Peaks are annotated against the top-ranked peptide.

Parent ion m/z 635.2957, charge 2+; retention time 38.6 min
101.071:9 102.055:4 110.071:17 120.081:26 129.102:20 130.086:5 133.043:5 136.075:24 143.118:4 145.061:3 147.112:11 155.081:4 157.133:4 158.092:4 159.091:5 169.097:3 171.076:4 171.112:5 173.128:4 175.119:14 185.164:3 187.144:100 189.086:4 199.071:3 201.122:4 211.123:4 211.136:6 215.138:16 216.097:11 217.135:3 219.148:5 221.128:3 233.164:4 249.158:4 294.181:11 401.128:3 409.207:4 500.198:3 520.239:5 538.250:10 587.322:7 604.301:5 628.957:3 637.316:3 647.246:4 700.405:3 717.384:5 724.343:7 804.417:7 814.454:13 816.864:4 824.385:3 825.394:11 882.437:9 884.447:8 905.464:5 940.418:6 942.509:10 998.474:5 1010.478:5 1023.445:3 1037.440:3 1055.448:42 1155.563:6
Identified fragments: Imm-E at 102.055, Imm-F at 120.081, y1-H2O at 129.102, y1-NH3 at 130.086, y1 at 147.112, int. TS-H2O at 171.076, a2 at 187.144, int. TS at 189.086, b2 at 215.138, y2 at 294.181, y3 at 409.207, y4-H2O at 520.239, y4 at 538.250, y5 at 637.316, y6 at 724.343, y7 at 825.394, y8 at 940.418, y9-H2O at 1037.440, y9 at 1055.448
Candidate: TIDDTSVEDFK (near certain)
Mods: none
Chemical formula: C54H84N12O23
Calculated mass: 1268.5772 Da
Error: -0.3 ppm
Matched intensity: 52%
Backbone bonds with an ion: 9 of 10
Source protein: 17-beta-hydroxysteroid dehydrogenase 14-like (LOC116302885, A0A6P8INQ9)
Protein positions: 106-116
Precursor neutral mass: 1268.577 Da
Residues whose order the peaks leave open: T1-I2

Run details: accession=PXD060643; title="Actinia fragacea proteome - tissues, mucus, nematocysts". The sample was taken from Actinia fragacea. The sample: material: nematocysts; extract: SDT buffer protein extract, trypsin digest. For digestion, trypsin was used. Spectra from Q Exactive HF.